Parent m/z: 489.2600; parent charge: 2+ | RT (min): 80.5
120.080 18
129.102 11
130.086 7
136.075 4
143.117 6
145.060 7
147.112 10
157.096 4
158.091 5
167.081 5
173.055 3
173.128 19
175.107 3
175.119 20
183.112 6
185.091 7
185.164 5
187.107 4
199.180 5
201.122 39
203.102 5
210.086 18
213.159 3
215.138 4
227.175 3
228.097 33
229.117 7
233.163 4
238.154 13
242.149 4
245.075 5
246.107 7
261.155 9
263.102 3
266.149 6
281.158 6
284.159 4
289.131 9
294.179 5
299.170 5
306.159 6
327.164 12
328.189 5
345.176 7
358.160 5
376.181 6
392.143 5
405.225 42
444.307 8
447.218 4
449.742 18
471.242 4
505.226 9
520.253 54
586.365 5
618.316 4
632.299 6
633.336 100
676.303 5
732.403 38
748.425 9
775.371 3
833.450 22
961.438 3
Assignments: y1+ +R 175.12, y2+ +M 306.16, y3+ +V 405.23, y4+ +D 520.25, y5+ +L 633.34, y6+ +V 732.40, y7+ +T 833.45, b1+ +[Carbamyl]-T 145.06, b2+ +T 246.11, b3+ +V 345.18, y1-NH3+ 158.09, y2-NH3+ 289.13, b2-H2O+ 228.10, b3-H2O+ 327.16, int. TV-CO 173.13, int. TV-H2O 183.11, int. VL-CO 185.16, int. TV 201.12, int. VL 213.16, int. LD 229.12
First choice: [Carbamyl]-TTVLDVMR
Conf.: 90%
Modified residues: carbamylation on the N-terminus; Monoisotopic mass: 976.5012 Da; Precursor mass error: +4.4 ppm; Matched intensity: 61%; Cleavages seen: 7 of 7

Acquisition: Sample from Homo sapiens. Digested with trypsin. The spectra were recorded with HCD fragmentation.